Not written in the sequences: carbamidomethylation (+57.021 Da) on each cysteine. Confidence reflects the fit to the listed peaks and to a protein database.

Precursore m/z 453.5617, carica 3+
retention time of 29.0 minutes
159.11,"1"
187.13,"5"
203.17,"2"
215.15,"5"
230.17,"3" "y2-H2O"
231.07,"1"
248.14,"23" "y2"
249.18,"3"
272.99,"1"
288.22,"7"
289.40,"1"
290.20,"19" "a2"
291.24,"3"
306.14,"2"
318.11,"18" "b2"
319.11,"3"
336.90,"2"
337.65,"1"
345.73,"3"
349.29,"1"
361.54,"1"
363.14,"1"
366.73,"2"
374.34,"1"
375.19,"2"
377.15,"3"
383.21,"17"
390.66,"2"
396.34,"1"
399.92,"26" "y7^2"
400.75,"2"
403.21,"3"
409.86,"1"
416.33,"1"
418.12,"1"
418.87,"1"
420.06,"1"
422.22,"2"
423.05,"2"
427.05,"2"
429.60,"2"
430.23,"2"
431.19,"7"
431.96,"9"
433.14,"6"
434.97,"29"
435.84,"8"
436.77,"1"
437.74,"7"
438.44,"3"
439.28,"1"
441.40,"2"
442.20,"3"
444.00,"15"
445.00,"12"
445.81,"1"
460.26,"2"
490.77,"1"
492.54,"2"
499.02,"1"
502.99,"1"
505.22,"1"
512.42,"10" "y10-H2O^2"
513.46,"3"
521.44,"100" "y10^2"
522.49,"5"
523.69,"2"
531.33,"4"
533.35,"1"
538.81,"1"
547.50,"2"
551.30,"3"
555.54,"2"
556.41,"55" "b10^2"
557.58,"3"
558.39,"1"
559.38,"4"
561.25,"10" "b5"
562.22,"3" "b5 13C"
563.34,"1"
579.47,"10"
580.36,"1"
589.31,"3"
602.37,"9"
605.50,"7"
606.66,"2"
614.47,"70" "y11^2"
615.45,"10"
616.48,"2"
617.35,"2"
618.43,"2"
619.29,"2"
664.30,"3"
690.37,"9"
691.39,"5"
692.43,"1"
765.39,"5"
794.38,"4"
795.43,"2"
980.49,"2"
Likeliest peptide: MWGADGKLHDTK, probability 99%
Chemical formula: C59H91N17O18S
Precursor mass error: +13.5 ppm
Intensity explained: 51%
Bond coverage: 4 of 11
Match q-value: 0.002
Observed mass: 1357.663 Da
Stretches of unproven order: G3-D5, G6-D10, T11-K12

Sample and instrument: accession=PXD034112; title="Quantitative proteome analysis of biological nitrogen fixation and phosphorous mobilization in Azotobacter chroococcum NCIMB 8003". Sample details: organism: Azotobacter chroococcum; strain: NCIMB 8003; material: cells. Digestion: trypsin. Spectra were recorded on Orbitrap Fusion using CID fragmentation. Fragment masses are of low resolution, good to about 0.5 m/z.